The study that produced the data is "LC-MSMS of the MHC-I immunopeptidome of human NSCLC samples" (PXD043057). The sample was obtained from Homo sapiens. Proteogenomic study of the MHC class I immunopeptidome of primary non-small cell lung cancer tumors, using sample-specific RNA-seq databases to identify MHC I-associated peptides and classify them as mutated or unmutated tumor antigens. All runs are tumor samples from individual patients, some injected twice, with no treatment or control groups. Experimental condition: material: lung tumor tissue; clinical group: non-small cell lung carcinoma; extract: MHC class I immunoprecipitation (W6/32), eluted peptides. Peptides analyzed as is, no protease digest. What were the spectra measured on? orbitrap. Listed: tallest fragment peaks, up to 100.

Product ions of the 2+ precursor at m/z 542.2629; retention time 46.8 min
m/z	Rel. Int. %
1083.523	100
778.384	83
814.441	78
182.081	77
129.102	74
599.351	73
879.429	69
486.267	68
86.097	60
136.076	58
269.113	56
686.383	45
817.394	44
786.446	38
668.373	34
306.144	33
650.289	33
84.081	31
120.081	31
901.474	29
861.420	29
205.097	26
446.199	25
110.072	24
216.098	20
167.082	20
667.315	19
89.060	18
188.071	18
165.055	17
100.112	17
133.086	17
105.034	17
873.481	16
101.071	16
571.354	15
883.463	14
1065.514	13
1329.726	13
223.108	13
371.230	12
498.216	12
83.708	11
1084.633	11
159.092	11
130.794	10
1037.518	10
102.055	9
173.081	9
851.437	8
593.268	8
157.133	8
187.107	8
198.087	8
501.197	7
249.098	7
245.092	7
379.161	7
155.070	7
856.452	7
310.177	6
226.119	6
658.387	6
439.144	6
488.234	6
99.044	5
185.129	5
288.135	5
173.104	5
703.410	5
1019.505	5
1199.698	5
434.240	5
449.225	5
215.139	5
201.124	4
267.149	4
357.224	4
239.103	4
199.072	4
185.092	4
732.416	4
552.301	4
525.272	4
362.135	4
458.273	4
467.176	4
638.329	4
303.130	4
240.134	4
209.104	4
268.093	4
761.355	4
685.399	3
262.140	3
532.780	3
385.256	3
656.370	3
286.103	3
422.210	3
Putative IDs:
#1 RSSDFGKTW [secure, 99%]
PTMs: none; Formula: C48H70N14O15; Theoretical neutral mass: 1082.5145 Da; Bond coverage: 5 of 8; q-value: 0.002; Observed mass: 1082.511 Da; Residues whose order the peaks leave open: R1-D4
Fragment assignments:
205.097  y1
306.144  y2
434.240  y3
638.329  y5
446.199  b4
593.268  b5
650.289  b6
778.384  b7
879.429  b8
288.135  y2-H2O
761.355  b7-NH3
861.420  b8-H2O
851.437  a8
1083.523  parent
84.081  imm K-NH3
120.081  imm F
159.092  imm W